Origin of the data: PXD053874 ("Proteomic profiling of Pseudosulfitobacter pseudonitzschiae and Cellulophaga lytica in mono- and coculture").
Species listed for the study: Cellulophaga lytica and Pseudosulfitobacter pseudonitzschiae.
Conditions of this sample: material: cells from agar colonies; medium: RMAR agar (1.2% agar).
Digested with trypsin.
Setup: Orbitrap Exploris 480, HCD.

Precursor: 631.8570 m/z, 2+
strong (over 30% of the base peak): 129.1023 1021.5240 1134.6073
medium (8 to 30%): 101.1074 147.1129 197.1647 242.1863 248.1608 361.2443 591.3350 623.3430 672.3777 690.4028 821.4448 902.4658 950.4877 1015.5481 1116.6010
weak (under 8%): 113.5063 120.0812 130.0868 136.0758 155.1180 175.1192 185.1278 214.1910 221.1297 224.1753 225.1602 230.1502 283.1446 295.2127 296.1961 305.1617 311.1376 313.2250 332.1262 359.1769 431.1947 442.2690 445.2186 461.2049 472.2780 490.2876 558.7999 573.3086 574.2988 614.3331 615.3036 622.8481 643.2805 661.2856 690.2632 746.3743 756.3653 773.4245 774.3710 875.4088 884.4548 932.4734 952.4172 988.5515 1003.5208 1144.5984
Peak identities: y1 +K (147.1129), y2 +T (248.1608), y3 +I (361.2443), y4 +E (490.2876), y5 +T (591.3350), y6 +V (690.4028), y7 +M (821.4448), y8 +E (950.4877), y9 +A (1021.5240), y10 +L (1134.6073), b2 +KL (242.1863), b3 +A (313.2250), b4 +E (442.2690), b5 +M (573.3086), b6 +V (672.3777), b7 +T (773.4245), b8 +E (902.4658), b9 +I (1015.5481), b10 +T (1116.6010), b10++ (558.7999), y1-H2O (129.1023), y1-NH3 (130.0868), y2-H2O (230.1502), y4-H2O (472.2780), y8-H2O (932.4734), y9-H2O (1003.5208), b2-H2O (224.1753), b2-NH3 (225.1602), b3-H2O (295.2127), b3-NH3 (296.1961), b8-H2O (884.4548), a1 (101.1074), a2 (214.1910), p-H2O++ (622.8481), p-NH3++ (623.3430), int. LA (185.1278), int. AEM (332.1262), int. AEMV (431.1947), int. EMVT (461.2049)
ID: KLAEMVTEITK
Posterior probability: 0.99
Molecular formula: C55H99N13O18S
Calculated mass: 1261.6952 Da
Precursor error: +3.4 ppm
Share of listed intensity explained: 85%
Cleavages seen: 10 of 10
Source protein: Glutaryl-CoA dehydrogenase (Celly_1694, F0RAW2)
Position in protein: 292-302
Species: Cellulophaga lytica
Measured neutral mass: 1261.699 Da
Order not shown by the fragments: none